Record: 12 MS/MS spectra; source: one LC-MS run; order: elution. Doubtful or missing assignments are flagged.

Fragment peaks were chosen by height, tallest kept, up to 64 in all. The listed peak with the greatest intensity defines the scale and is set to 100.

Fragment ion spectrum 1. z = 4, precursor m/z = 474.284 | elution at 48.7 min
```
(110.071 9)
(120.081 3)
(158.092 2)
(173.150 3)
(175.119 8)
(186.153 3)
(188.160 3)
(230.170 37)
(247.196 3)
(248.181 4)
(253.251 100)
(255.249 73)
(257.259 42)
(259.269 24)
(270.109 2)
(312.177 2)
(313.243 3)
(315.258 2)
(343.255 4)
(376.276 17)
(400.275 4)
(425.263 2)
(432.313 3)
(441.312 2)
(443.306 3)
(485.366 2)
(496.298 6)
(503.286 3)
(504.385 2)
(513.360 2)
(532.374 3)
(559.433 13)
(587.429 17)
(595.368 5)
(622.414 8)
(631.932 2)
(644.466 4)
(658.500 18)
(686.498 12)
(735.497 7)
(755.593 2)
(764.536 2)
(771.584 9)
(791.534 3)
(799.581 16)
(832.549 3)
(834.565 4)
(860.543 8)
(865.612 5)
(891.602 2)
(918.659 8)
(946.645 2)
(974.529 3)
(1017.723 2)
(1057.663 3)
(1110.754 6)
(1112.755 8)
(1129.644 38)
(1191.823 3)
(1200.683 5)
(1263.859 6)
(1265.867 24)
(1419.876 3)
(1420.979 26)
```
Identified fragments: {"y1 +R": 175.119, "y2 +H": 312.177, "y3 +L": 425.263, "y4 +A": 496.298, "y5 +V": 595.368, "b2 +[+229.1629]-GL": 400.275, "b3 +C": 503.286, "b4 +K[+229.1629]": 860.543, "b7 +PGD": 1129.644, "b8 +A": 1200.683, "y1-NH3": 158.092, "a4": 832.549, "imm. H": 110.071, "whole tag": 230.170}
Putative IDs: {"[+229.1629]-GLCK[+229.1629]PGDAVVALHR": "fairly high"}
From protein: Pyruvate kinase (KIW84_011328, A0A9D4YNY4)
Organism: Pisum sativum
Neutral mass: 1893.107 Da

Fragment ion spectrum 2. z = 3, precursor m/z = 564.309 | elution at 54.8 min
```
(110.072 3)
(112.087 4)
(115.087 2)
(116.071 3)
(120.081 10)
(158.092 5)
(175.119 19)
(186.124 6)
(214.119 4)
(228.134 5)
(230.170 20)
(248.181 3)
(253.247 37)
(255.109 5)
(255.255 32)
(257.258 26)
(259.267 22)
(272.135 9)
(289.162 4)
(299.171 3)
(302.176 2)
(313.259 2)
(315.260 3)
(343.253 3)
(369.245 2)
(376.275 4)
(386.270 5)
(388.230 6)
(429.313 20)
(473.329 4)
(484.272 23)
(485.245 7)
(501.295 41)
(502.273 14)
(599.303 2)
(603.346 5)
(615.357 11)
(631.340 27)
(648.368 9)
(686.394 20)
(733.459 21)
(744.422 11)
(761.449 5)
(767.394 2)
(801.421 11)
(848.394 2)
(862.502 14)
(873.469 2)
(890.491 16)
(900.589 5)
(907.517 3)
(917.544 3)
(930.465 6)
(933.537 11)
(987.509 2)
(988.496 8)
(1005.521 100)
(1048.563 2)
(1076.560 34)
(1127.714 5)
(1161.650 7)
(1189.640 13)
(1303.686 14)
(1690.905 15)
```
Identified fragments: {"y1 +R": 175.119, "y2 +N": 289.162, "y3 +V": 388.230, "y4 +N": 502.273, "y5 +L": 615.357, "y6 +A": 686.394, "y7 +D": 801.421, "y8 +E": 930.465, "b1 +[+229.1629]-R": 386.270, "b2 +D": 501.295, "b3 +F": 648.368, "b4 +L": 761.449, "b5 +E": 890.491, "b6 +D": 1005.521, "b7 +A": 1076.560, "b8 +L": 1189.640, "b9 +N": 1303.686, "y1-NH3": 158.092, "y2-NH3": 272.135, "y4-NH3": 485.245, "b2-NH3": 484.272, "b3-NH3": 631.340, "b4-NH3": 744.422, "b5-NH3": 873.469, "b6-H2O": 987.509, "b6-NH3": 988.496, "a4": 733.459, "a5": 862.502, "a7": 1048.563, "a8": 1161.650, "precursor": 1690.905, "int NV-CO": 186.124, "int NV": 214.119, "int LN": 228.134, "int ALN": 299.171, "imm. R-NH3": 112.087, "imm. F": 120.081, "whole tag": 230.170}
Putative IDs: {"[+229.1629]-RDFLEDALNVNR": "medium"}
Neutral mass: 1689.905 Da

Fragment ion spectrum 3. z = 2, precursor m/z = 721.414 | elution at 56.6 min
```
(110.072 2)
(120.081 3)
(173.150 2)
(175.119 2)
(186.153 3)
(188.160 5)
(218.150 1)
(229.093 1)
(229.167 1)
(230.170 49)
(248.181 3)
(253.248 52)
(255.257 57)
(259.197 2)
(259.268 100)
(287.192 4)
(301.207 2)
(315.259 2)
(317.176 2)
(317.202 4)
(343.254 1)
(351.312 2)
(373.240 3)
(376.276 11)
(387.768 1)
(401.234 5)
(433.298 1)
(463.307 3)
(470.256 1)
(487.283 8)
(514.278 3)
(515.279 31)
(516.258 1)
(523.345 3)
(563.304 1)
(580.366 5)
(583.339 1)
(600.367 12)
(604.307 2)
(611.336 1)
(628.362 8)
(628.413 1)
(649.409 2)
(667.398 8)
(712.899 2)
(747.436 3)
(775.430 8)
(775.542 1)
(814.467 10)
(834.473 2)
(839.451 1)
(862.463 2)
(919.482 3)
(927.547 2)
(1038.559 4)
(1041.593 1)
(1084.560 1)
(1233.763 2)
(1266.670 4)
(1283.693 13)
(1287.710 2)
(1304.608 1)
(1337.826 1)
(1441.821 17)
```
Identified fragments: {"y1 +K[+229.1629]": 376.276, "y2 +F": 523.345, "y3 +G": 580.366, "y4 +S": 667.398, "y5 +F": 814.467, "y6 +I": 927.547, "y7 +N": 1041.593, "b1 +[+229.1629]-G": 287.192, "b2 +N": 401.234, "b3 +N": 515.279, "b4 +I": 628.362, "b5 +F": 775.430, "b6 +S": 862.463, "b7 +G": 919.482, "b4-NH3": 611.336, "a1": 259.197, "a2": 373.240, "a3": 487.283, "a4": 600.367, "a5": 747.436, "a6": 834.473, "precursor-NH3^2": 712.899, "precursor": 1441.821, "imm. F": 120.081, "whole tag": 230.170}
Putative IDs: {"[+229.1629]-GNNIFSGFK[+229.1629]": "high"}
Calculated monoisotopic mass: 1440.8131 Da
Neutral mass: 1440.813 Da
Order not shown by the fragments: none

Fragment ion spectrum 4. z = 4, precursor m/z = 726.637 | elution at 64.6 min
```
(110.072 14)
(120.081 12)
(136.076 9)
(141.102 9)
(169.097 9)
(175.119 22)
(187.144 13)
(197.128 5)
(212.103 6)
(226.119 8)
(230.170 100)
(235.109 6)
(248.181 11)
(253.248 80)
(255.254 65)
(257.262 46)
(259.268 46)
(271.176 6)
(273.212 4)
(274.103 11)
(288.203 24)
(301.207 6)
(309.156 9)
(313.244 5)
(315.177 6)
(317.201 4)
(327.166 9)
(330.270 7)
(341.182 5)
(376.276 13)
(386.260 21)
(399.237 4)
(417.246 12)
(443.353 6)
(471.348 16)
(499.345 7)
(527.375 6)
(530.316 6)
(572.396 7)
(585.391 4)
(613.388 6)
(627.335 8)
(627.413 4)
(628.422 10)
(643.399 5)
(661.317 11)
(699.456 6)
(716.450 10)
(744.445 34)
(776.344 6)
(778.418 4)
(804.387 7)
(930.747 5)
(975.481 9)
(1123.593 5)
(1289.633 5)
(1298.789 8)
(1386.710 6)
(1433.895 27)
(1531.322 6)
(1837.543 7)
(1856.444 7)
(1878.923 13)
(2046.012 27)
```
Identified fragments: {"y1 +R": 175.119, "y2 +L": 288.203, "y3 +E": 417.246, "y5 +ED": 661.317, "y6 +D": 776.344, "y13^2": 804.387, "y16 +GTI": 1878.923, "y17^2 +A": 975.481, "b3 +GDT": 274.103, "b5 +IK[+229.1629]": 744.445, "y2-NH3": 271.176, "y3-H2O": 399.237, "a5": 716.450, "imm. Y": 136.076, "whole tag": 230.170}
Putative IDs: {"GDTIK[+229.1629]LPAGTIAYLVNRDDEDELR": "fairly high"}
Calculated monoisotopic mass: 2902.5239 Da
Neutral mass: 2902.519 Da
Order not shown by the fragments: G1-T3, I4-K5, L6-P7, G9-I11, A12-D18, E20-D21

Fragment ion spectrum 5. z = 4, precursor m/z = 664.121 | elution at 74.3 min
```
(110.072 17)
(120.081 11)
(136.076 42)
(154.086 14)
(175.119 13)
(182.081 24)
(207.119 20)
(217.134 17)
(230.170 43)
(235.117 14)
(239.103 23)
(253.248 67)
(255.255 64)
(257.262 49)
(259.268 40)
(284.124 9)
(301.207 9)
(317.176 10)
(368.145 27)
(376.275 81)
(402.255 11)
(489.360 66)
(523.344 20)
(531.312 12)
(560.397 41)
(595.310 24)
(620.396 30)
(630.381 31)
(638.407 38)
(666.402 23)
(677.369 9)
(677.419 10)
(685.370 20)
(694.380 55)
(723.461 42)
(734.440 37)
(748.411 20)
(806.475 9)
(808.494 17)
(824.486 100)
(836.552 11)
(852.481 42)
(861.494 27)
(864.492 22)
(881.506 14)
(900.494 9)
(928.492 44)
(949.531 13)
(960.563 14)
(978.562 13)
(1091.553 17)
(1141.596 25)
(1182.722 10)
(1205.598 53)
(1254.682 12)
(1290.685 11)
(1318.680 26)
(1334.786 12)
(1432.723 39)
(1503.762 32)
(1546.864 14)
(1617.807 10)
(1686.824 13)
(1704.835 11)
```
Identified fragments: {"y1 +K[+229.1629]": 376.275, "y2 +L": 489.360, "y3 +A": 560.397, "y4 +Y": 723.461, "y5 +I": 836.552, "b1 +[+229.1629]-A": 301.207, "b3 +M[+15.9949]F": 595.310, "b4 +V": 694.380, "b6 +PH": 928.492, "b7 +Y": 1091.553, "b8 +N": 1205.598, "b9 +L": 1318.680, "b10 +N": 1432.723, "b11 +A": 1503.762, "b12 +N": 1617.807, "b13 +S": 1704.835, "b3-CH4SO": 531.312, "b4-CH4SO": 630.381, "b6-CH4SO": 864.492, "b8-CH4SO": 1141.596, "b9-CH4SO": 1254.682, "b13-H2O": 1686.824, "a6": 900.494, "a9": 1290.685, "imm. H": 110.072, "imm. F": 120.081, "imm. Y": 136.076, "whole tag": 230.170}
Putative IDs: {"[+229.1629]-AM[+15.9949]FVPHYNLNANSIIYALK[+229.1629]": "high"}
Calculated monoisotopic mass: 2652.4504 Da
Neutral mass: 2652.455 Da
Order not shown by the fragments: M2-F3, P5-H6

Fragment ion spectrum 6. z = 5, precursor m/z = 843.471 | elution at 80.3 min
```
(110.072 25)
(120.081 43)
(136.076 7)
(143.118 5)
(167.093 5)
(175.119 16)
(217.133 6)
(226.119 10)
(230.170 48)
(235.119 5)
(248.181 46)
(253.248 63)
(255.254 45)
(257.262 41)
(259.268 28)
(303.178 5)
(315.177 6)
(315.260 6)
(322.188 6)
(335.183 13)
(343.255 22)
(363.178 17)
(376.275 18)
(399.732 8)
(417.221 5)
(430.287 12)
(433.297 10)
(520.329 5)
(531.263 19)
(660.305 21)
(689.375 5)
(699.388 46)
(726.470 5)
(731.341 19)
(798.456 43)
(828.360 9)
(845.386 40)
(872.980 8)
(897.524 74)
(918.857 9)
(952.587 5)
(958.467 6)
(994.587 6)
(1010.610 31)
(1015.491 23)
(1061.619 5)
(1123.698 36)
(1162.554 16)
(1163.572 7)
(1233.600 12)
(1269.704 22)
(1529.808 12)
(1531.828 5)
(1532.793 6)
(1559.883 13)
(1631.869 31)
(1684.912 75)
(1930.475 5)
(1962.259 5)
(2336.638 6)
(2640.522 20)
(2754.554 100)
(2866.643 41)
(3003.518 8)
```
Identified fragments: {"y1 +R": 175.119, "y2 +Q": 303.178, "y3 +N": 417.221, "y4 +N": 531.263, "b1 +[+229.1629]-L": 343.255, "b2 +S": 430.287, "b5 +PGD": 699.388, "b6 +V": 798.456, "b7 +V": 897.524, "b8 +I": 1010.610, "b9 +I": 1123.698, "a1": 315.260, "int PAG": 226.119, "int PAGH": 363.178, "imm. H": 110.072, "imm. F": 120.081, "whole tag": 230.170}
Putative IDs: {"[+229.1629]-LSPGDVVIIPAGHPVAISASSN[+0.9840]LNLLGFGINAK[+229.1629]NNQR": "very low", "[+229.1629]-LSPGDVVIIPAGHPVAISASSNLN[+0.9840]LLGFGINAK[+229.1629]NNQR": "very low", "[+229.1629]-LSPGDVVIIPAGHPVAISASSNLNLLGFGIN[+0.9840]AK[+229.1629]NNQR": "very low", "[+229.1629]-LSPGDVVIIPAGHPVAISASSNLNLLGFGINAK[+229.1629]NNQR selected as M+1": "very low"}
Either deamidation, or the instrument picked a heavier isotope.
Neutral mass: 4212.319 Da

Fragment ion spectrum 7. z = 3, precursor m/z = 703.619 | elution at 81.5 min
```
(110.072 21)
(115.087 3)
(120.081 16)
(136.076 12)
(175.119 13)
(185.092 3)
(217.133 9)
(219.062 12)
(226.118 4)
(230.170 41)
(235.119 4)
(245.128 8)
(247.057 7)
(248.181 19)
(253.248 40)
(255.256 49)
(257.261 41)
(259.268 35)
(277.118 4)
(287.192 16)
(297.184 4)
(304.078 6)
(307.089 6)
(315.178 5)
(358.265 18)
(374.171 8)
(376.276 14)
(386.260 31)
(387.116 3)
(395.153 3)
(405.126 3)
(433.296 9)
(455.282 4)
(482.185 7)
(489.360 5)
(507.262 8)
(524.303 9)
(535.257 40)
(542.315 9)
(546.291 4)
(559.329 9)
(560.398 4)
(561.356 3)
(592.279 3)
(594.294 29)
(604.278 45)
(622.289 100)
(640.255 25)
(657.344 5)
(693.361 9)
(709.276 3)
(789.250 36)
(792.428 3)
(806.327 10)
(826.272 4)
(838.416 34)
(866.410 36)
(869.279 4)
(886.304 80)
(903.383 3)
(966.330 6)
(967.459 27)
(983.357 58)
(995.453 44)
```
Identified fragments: {"y1 +R": 175.119, "y3 +AC[+45.9877]": 395.153, "y4 +S": 482.185, "y6 +GT": 640.255, "y7 +C[+45.9877]": 789.250, "y8 +P": 886.304, "y9 +P": 983.357, "b1 +[+229.1629]-G": 287.192, "b2 +V": 386.260, "b3 +C[+45.9877]": 535.257, "b4 +S": 622.289, "b6 +PF": 866.410, "b7 +E": 995.453, "y2-NH3": 307.089, "y8-NH3": 869.279, "y9-NH3": 966.330, "b4-H2O": 604.278, "a2": 358.265, "a3": 507.262, "a4": 594.294, "a6": 838.416, "a7": 967.459, "int SP": 185.092, "int PF-CO": 217.133, "int PC[+45.9877]-CO": 219.062, "int PF": 245.128, "int PC[+45.9877]": 247.057, "int FE": 277.118, "int PC[+45.9877]G": 304.078, "int PFE": 374.171, "int PC[+45.9877]GT": 405.126, "imm. F": 120.081, "whole tag": 230.170}
Putative IDs: {"[+229.1629]-GVC[+45.9877]SPFEMPPC[+45.9877]GTSAC[+45.9877]R": "fairly high"}
Neutral mass: 2107.835 Da

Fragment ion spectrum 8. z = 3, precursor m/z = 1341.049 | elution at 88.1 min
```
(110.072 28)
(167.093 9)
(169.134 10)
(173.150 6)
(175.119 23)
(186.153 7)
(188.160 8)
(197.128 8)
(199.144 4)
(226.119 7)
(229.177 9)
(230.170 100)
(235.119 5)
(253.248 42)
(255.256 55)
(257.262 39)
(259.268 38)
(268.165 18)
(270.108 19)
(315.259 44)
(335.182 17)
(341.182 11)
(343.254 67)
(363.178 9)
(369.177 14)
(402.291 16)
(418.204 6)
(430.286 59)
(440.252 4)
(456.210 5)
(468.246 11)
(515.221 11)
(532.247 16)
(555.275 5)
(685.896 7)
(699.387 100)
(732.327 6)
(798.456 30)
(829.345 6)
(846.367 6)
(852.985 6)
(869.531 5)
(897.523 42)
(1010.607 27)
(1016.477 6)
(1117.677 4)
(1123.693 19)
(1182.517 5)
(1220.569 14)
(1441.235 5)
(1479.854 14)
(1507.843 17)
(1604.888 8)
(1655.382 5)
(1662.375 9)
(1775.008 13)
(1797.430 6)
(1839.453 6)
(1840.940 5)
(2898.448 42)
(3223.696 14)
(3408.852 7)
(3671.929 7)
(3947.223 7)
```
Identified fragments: -
Putative IDs: no confident match
Neutral mass: 4020.125 Da

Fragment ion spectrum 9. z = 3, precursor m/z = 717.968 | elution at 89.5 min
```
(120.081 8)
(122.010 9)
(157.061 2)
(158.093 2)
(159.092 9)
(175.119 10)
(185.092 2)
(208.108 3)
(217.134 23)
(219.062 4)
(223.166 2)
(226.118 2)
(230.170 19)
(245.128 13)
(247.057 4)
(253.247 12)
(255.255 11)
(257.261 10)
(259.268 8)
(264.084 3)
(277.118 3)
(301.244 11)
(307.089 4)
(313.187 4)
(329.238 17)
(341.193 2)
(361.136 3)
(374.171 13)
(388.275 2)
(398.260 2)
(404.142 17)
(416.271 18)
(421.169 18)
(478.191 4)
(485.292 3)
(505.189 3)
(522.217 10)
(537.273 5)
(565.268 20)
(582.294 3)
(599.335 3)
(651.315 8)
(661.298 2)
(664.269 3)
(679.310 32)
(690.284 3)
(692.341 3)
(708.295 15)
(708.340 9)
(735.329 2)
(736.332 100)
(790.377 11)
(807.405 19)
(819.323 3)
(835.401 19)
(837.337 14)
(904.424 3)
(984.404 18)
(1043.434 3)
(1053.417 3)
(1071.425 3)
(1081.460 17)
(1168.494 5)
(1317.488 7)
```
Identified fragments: {"y1 +R": 175.119, "y3 +PC[+45.9877]": 421.169, "y4 +T": 522.217, "y5 +W": 708.295, "y6 +E": 837.337, "y8 +PF": 1081.460, "y10 +C[+45.9877]S": 1317.488, "b1 +[+229.1629]-V": 329.238, "b2 +S": 416.271, "b3 +C[+45.9877]": 565.268, "b4 +N": 679.310, "b5 +G": 736.332, "b6 +V": 835.401, "b7 +C[+45.9877]": 984.404, "b8 +S": 1071.425, "y1-NH3": 158.093, "y2-NH3": 307.089, "y3-NH3": 404.142, "y4-NH3": 505.189, "y5-H2O": 690.284, "y6-H2O": 819.323, "b2-H2O": 398.260, "b4-H2O": 661.298, "b8-H2O": 1053.417, "a1": 301.244, "a2": 388.275, "a3": 537.273, "a4": 651.315, "a5": 708.340, "a6": 807.405, "a8": 1043.434, "int SP": 185.092, "int PF-CO": 217.134, "int PC[+45.9877]-CO": 219.062, "int PF": 245.128, "int PC[+45.9877]": 247.057, "int FE": 277.118, "int PFE": 374.171, "imm. F": 120.081, "imm. W": 159.092, "whole tag": 230.170}
Putative IDs: {"[+229.1629]-VSC[+45.9877]NGVC[+45.9877]SPFEWTPC[+45.9877]R": "fairly high"}
From protein: Albumin-1 A (KIW84_011865, A0A9D5BG38)
Organism: Pisum sativum
Neutral mass: 2150.882 Da

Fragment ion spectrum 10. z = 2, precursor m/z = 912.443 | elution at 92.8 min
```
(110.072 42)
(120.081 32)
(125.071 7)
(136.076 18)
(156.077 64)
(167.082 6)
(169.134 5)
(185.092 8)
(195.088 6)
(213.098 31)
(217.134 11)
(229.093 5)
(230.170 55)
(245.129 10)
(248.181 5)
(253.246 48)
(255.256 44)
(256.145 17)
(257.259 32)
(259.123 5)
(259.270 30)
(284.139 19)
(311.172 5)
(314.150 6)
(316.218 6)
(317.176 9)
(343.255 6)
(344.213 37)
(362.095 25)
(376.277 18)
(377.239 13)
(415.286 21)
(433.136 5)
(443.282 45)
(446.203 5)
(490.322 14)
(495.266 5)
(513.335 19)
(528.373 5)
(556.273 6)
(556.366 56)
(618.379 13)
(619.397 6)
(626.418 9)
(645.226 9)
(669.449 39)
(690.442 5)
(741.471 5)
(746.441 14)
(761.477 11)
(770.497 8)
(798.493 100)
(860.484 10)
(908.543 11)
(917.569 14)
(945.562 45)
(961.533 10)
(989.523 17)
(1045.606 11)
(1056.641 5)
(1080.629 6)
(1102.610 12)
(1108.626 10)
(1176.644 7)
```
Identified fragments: {"y1 +H": 156.077, "y2 +G": 213.098, "y3 +C[+45.9877]": 362.095, "y5 +PW": 645.226, "b1 +[+229.1629]-N": 344.213, "b2 +V": 443.282, "b3 +L": 556.366, "b4 +L": 669.449, "b5 +E": 798.493, "b6 +F": 945.562, "b7 +Y": 1108.626, "y2-H2O": 195.088, "a1": 316.218, "a2": 415.286, "a3": 528.373, "a5": 770.497, "a6": 917.569, "a7": 1080.629, "int PW-CO": 256.145, "int PW": 284.139, "int PWC[+45.9877]": 433.136, "imm. H": 110.072, "imm. F": 120.081, "imm. Y": 136.076, "whole tag": 230.170}
Putative IDs: {"[+229.1629]-NVLLEFYAPWC[+45.9877]GH": "fairly high"}
Neutral mass: 1822.871 Da

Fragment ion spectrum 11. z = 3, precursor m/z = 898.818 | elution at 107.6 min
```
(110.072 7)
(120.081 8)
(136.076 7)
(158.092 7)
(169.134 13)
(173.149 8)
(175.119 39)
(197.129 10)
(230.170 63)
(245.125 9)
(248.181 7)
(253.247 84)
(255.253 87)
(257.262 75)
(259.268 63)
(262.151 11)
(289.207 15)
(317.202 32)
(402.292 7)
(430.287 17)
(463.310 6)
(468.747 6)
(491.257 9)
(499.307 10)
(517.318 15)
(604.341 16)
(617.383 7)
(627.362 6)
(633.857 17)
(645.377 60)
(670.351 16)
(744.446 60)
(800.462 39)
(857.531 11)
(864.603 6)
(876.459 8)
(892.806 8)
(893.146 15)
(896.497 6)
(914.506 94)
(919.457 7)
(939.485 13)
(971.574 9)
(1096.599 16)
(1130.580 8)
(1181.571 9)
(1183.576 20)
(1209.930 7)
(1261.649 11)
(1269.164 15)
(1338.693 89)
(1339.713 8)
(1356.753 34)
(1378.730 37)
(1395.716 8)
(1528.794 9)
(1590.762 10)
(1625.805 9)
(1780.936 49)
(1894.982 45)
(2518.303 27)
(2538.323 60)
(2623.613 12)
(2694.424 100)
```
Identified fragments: {"y1 +R": 175.119, "y2 +S": 262.151, "y5 +SAA": 491.257, "y6 +L": 604.341, "y8 +PV": 800.462, "y9 +N": 914.506, "y11 +TD": 1130.580, "y13 +LL": 1356.753, "y17^2": 919.457, "b1 +[+229.1629]-S": 317.202, "b2 +L": 430.287, "b3 +S": 517.318, "b4 +Q": 645.377, "b5 +V": 744.446, "b6 +L": 857.531, "b7 +N": 971.574, "b10 +MVD[+21.9819]": 1338.693, "b14": 1780.936, "b15 +N": 1894.982, "y1-NH3": 158.092, "y2-NH3": 245.125, "y9-H2O": 896.497, "y13-NH3": 1339.713, "b3-H2O": 499.307, "b4-H2O": 627.362, "a1": 289.207, "a2": 402.292, "a4": 617.383, "precursor-H2O^3": 892.806, "precursor-NH3^3": 893.146, "precursor": 2694.424, "int PV-CO": 169.134, "int PV": 197.129, "whole tag": 230.170}
Putative IDs: {"[+229.1629]-SLSQVLNMVDLLTDNPVLSAASR with a sodium ion in place of a proton (+21.982 Da) (unlocalised)": "fairly high"}
Neutral mass: 2693.432 Da

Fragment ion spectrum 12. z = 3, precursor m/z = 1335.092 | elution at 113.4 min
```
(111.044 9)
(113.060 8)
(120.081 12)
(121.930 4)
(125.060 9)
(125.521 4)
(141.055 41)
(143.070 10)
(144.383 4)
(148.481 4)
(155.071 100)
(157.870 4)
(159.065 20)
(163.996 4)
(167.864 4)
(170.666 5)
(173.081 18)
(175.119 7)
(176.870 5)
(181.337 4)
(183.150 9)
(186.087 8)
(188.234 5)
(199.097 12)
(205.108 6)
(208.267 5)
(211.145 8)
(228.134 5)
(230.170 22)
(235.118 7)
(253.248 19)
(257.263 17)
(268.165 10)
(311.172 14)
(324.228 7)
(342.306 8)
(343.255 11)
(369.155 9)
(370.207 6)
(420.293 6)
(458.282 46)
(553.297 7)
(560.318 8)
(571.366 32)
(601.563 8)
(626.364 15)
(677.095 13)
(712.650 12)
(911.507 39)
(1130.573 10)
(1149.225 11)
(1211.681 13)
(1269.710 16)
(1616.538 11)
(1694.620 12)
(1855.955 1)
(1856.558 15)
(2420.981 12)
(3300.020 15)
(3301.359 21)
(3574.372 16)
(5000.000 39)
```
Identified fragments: {"y1 +R": 175.119, "y5": 560.318, "y11": 1211.681, "b1 +[+229.1629]-I": 343.255, "b2 +D": 458.282, "b3 +L": 571.366, "b6 +PEN": 911.507, "int LGP": 268.165, "int PLL": 324.228, "int QQL": 370.207, "int PLENV": 553.297, "imm. F": 120.081, "whole tag": 230.170}
Putative IDs: {"[+229.1629]-IDLPENINIFGQQLSLGPLLQSLGPLENVVANISR selected as M+2": "low"}
Neutral mass: 4002.254 Da (M+2 peak)

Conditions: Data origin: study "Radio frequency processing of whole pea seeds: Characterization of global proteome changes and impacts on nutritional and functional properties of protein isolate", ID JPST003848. The origin of the sample is Lathyrus oleraceus subsp. oleraceus. The proteins underwent trypsin digestion. The spectra were recorded on Q Exactive.